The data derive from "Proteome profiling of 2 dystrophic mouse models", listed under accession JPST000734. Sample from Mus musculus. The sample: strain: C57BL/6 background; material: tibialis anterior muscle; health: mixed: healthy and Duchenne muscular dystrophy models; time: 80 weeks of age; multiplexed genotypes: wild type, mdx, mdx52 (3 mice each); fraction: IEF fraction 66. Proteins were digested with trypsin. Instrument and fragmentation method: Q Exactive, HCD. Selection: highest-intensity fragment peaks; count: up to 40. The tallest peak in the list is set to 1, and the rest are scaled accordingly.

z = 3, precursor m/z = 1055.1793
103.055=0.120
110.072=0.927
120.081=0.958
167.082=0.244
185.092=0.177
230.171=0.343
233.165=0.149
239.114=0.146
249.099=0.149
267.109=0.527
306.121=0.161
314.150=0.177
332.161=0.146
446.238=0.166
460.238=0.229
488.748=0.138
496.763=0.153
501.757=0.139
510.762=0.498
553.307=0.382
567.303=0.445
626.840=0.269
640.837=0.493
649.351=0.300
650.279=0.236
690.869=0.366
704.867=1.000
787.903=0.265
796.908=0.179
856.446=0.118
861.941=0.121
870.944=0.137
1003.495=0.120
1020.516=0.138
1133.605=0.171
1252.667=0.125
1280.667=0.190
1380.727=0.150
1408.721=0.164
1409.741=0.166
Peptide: [TMT6plex]-FRC[Carbamidomethyl]PETLFQPSFIGM[Oxidation]ESAGIHETTY, probability 0.90
Modified residues: a TMT 6/10/11-plex tag on the N-terminus, carbamidomethylation on C3 and oxidation on M15
Molecular formula: C139[13C]4H212N33[15N]O43S2
Calculated mass: 3162.4993 Da
Precursor error: +5.3 ppm
Explained intensity: 75%
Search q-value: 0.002
Precursor neutral mass: 3162.516 Da
Residues the ladder does not order: F1-E5, P10-S11, F12-I20, H21-Y25
Explained peaks:
mz,ion
650.279,y5
460.238,b5++
1020.516,b6
510.762,b6++
1133.605,b7
567.303,b7++
1280.667,b8
640.837,b8++
1408.721,b9
704.867,b9++
796.908,b11++
1003.495,b6-NH3
501.757,b6-H2O++
787.903,b11-H2O++
1252.667,a8
1380.727,a9
167.082,PS-H2O internal
185.092,PS internal
239.114,HE-CO internal
249.099,HE-H2O internal
267.109,HE internal
314.150,PSF-H2O internal
332.161,PSF internal
110.072,imm. H
120.081,imm. F
230.171,intact tag